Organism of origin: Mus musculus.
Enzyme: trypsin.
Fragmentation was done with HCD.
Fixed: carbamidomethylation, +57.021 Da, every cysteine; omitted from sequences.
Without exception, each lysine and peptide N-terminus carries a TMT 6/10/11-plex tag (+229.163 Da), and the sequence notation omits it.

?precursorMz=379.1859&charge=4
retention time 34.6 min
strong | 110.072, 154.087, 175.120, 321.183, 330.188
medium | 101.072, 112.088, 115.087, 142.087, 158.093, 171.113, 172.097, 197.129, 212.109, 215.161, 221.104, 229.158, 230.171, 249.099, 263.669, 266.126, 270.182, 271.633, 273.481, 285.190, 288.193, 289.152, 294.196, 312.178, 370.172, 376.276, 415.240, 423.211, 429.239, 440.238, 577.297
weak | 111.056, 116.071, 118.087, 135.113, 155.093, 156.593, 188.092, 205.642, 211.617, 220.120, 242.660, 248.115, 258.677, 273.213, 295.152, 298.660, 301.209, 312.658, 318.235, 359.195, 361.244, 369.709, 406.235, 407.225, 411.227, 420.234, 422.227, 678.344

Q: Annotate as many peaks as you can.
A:
- 175.12: y1 +R
- 312.18: y2 +H
- 156.59: y2^2
- 440.24: y3 +Q
- 577.30: y4 +H
- 289.15: y4^2
- 678.34: y5 +T
- 301.21: b1 +A
- 229.16: b2^2 +R
- 312.66: b3^2 +S(+79.97)
- 370.17: b4^2 +D
- 158.09: y1-NH3
- 295.15: y2-NH3
- 422.23: y3-H2O
- 423.21: y3-NH3
- 212.11: y3-NH3^2
- 263.67: b3-H3PO4^2
- 321.18: b4-H3PO4^2
- 369.71: b5-H3PO4^2
- 420.23: b6-H3PO4^2
- 273.21: a1
- 266.13: HQ internal
- 101.07: immonium Q
- 110.07: immonium H
- 112.09: immonium R-NH3
- 230.17: tag ion

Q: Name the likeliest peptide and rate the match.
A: ARS(+79.97)DPTHQHR
Confidence: 99%

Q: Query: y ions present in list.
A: y1, y2, y3, y4 and y5.

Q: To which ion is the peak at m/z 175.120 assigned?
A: mz=175.120; ion=y1; description=the last residue (R), charge 1+

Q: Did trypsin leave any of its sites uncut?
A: 1, after R2.

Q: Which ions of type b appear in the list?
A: b1, b2, b3 and b4.